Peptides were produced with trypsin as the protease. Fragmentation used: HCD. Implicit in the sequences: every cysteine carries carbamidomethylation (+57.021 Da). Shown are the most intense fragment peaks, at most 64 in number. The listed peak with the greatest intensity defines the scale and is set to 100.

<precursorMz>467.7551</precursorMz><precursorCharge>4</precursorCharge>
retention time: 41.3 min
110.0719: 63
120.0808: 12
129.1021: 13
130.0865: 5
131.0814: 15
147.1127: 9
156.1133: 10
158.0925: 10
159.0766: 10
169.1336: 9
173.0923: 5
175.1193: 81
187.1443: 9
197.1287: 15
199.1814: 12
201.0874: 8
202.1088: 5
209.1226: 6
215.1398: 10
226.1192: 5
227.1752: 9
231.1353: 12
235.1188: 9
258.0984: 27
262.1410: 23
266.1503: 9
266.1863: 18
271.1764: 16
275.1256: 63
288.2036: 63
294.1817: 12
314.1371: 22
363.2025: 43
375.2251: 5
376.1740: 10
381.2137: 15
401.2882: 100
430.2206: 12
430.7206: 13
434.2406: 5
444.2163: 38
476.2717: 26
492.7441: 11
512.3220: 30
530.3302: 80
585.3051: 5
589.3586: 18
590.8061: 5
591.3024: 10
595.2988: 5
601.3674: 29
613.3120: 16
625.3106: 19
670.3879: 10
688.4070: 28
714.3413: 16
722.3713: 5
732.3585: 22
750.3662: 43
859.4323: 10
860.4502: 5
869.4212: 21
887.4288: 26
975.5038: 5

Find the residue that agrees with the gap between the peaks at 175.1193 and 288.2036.
The peaks are 113.0843 apart, matching leucine or isoleucine (L/I) with residue mass 113.0841.

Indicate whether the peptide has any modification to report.
No.

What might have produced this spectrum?
HHTINFHPPVSAEIIR, probability 0.99

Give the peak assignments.
y3	401.2882
y1	175.1193
y4	530.3302
b2	275.1256
y2	288.2036
H immonium	110.0719
b6	750.3662
b7^2	444.2163
y4-H2O	512.3220
y5	601.3674
y6	688.4070
b7	887.4288
b6-H2O	732.3585
b7-H2O	869.4212
b11-H2O^2	625.3106
y2-NH3	271.1764
internal-PPVS	381.2137
internal-PV	197.1287
internal-SA-CO	131.0814
F immonium	120.0808
internal-II-CO	199.1814
internal-PPV	294.1817
b8^2	492.7441
a7	859.4323
b3	376.1740
internal-SA	159.0766
y1-NH3	158.0925
internal-TI	215.1398
y6-H2O	670.3879
internal-TI-CO	187.1443
internal-HP	235.1188
internal-II	227.1752
internal-PV-CO	169.1336
internal-AE	201.0874
b10^2	590.8061
a6	722.3713
internal-AE-CO	173.0923